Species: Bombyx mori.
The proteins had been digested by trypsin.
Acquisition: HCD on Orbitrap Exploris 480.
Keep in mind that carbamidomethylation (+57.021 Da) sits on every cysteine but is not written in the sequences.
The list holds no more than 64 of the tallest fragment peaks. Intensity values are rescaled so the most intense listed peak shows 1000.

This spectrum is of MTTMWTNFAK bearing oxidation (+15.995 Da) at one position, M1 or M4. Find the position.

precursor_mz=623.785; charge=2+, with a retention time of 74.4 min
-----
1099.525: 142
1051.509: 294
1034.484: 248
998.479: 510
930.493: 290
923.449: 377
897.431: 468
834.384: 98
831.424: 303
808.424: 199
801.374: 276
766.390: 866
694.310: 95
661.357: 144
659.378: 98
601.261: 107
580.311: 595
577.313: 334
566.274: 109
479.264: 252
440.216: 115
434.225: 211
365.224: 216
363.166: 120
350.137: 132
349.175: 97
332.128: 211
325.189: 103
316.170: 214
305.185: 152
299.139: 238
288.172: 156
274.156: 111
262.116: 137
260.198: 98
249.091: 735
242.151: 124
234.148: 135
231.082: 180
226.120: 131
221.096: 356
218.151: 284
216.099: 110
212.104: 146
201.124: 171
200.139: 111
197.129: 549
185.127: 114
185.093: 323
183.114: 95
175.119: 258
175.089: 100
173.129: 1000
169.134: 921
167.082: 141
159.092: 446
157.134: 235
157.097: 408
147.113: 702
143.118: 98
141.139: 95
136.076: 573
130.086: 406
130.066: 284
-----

The peptide is M[Oxidation]TTMWTNFAK, with the modification on M1. M1 accounts for b2 at 249.091, y7 at 897.431 and y8 at 998.479, which M4 cannot do.

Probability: 99%
Peak annotations:
130.09 → y1-NH3
147.11 → y1
159.09 → immonium W
185.09 → b2-CH4SO
200.14 → y2-H2O
201.12 → y2-NH3
218.15 → y2
221.10 → a2
231.08 → b2-H2O
249.09 → b2
332.13 → b3-H2O
350.14 → b3
363.17 → internal TNF
365.22 → y3
440.22 → y7-H2O²⁺
479.26 → y4
580.31 → y5
766.39 → y6
897.43 → y7
998.48 → y8
1099.53 → y9